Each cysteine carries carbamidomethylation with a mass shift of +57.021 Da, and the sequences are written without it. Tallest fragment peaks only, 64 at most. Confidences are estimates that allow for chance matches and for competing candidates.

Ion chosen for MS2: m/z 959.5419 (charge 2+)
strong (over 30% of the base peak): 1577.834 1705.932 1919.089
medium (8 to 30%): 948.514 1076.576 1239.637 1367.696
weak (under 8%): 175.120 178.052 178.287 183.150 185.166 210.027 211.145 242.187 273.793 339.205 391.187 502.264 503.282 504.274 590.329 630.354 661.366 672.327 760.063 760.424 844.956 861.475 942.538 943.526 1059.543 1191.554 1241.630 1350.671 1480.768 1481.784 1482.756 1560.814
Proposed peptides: {"VIKPLQYQSTVASGTVAR": "99%"}
Modifications: none | Cleavages seen: 11 of 17 | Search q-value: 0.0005 | Measured neutral mass: 1917.069 Da | Residues whose order the peaks leave open: V1-I2, T10-V11, S13-A17
Annotation:
* 1577.834 = y15
* 1705.932 = y16
* 1239.637 = y12
* 1076.576 = y11
* 1367.696 = y13
* 948.514 = y10
* 339.205 = PLQ internal
* 661.366 = y7
* 861.475 = y9
* 185.166 = a2
* 1350.671 = y13-NH3
* 590.329 = y6
* 211.145 = PL internal
* 1560.814 = y15-NH3
* 183.150 = PL-CO internal
* 175.120 = y1
* 1480.768 = y14
* 242.187 = IK internal
* 844.956 = y16-NH3^2
* 1059.543 = y11-NH3
* 502.264 = PLQY internal

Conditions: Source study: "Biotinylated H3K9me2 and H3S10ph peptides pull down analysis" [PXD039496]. In terms of species, the sample is from Mus musculus. Proteins were subjected to digestion with trypsin. Instrument = Orbitrap Fusion Lumos. Processing: isotope clusters collapsed and converted to charge 1; other peaks left as measured.